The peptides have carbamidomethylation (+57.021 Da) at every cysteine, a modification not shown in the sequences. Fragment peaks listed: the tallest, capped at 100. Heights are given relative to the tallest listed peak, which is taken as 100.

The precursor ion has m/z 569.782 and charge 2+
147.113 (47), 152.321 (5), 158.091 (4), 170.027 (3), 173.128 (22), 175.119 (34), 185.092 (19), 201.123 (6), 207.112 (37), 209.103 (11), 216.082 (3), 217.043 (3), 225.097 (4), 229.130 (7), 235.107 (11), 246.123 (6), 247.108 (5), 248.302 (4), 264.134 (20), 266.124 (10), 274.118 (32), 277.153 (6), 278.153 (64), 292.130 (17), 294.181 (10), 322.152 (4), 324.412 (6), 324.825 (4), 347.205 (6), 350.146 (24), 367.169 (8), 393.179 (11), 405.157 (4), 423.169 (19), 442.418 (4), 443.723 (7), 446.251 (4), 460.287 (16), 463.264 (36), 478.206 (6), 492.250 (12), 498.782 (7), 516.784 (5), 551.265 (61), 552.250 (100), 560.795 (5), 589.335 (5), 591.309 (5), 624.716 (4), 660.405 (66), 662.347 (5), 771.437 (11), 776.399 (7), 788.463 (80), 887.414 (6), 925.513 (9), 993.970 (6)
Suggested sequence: YAQNAVVDMK, probability 0.99
PTMs: none | Intensity explained: 22% | Bond coverage: 8 of 9 | Source protein: Acetyl-CoA carboxylase (pod-2, H2L0M0) | Organism: Caenorhabditis elegans | Neutral mass: 1137.549 Da | Termini: one end was not made by the enzyme | Residues the ladder does not order: Y1-A2
Fragment assignments: 147.113 [y1]; 207.112 [a2]; 235.107 [b2]; 278.153 [y2]; 393.179 [y3]; 443.723 [y8-H2O 2+]; 492.250 [y4]; 591.309 [y5]; 662.347 [y6]; 776.399 [y7]

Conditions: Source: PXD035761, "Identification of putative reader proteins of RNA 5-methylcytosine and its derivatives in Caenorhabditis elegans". The material is from Caenorhabditis elegans. Sample conditions: material: whole worm lysate, RNA bait pulldown; time: gravid adult; medium: NGM plates with E. coli HB101. Proteolysis was carried out with trypsin. Instrument used: Q Exactive. Peaks come from MaxQuant's processed lists, in which most multiply charged fragments are given as 1+.